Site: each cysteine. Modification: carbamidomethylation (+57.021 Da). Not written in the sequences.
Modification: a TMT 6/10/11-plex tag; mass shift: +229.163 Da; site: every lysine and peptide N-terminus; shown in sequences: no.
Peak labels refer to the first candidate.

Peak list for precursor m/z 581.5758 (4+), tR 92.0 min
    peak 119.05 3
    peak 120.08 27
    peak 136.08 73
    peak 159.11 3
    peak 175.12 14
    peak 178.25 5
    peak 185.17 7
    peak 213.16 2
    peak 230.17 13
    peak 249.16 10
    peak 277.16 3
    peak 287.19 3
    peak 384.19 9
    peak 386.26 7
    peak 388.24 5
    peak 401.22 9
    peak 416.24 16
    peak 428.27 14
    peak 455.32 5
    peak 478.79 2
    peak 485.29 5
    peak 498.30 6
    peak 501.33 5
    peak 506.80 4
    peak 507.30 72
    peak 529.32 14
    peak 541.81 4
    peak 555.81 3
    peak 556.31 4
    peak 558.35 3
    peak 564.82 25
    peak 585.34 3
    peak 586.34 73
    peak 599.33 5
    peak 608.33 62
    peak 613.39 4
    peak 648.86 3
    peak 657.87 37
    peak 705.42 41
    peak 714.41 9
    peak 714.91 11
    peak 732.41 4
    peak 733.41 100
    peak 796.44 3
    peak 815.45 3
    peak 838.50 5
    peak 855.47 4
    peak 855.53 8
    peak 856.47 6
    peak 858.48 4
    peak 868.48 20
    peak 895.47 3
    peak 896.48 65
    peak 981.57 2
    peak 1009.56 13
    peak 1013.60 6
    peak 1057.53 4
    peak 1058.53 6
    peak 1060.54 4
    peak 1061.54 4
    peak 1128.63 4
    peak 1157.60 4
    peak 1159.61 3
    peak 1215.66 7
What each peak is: 733.41: b5+, 136.08: imm(Y), 586.34: b4+, 507.30: y7++, 896.48: b6+, 608.33: y9++, 705.42: a5+, 657.87: y10++, 120.08: imm(F), 564.82: y8++, 868.48: a6+, 416.24: b2+, 428.27: y5++, 175.12: y1+, 529.32: b3+, 230.17: tag ion, 1009.56: b7+, 714.91: y11++ iso1, 249.16: internal YI-CO, 384.19: y3-NH3+, 714.41: y11++, 401.22: y3+, 855.53: y5+, 185.17: internal IV-CO, 1215.66: y9+, 498.30: y7-H2O++, 1013.60: y7+, 388.24: a2+, 838.50: y5-NH3+, 599.33: y9-H2O++, 455.32: internal PK, 501.33: a3+, 1128.63: y8+, 556.31: y8-NH3++, 613.39: internal GTPK, 648.86: y10-H2O++, 277.16: internal YI, 287.19: b1+, 558.35: a4+, 555.81: y8-H2O++, 478.79: y6++, 981.57: a7+, 213.16: internal IV
Best candidate: GELGFYIVSN[Deamidated]GTPKPER, almost certain, 99%
Molecular formula: C100[13C]8H169N23[15N]2O31; Mass error: +5.0 ppm; Explained intensity: 91%; Backbone bonds with an ion: 14 of 16; Taxon: Desulfitobacterium hafniense; Measured neutral mass: 2322.274 Da

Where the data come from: Sample from Desulfitobacterium hafniense DCB-2. Sample conditions: strain: DCB-2; material: cells; extract: OFF-Gel peptide fraction; fraction: 02. The proteins had been digested by trypsin. Acquired on Orbitrap Fusion Lumos with HCD.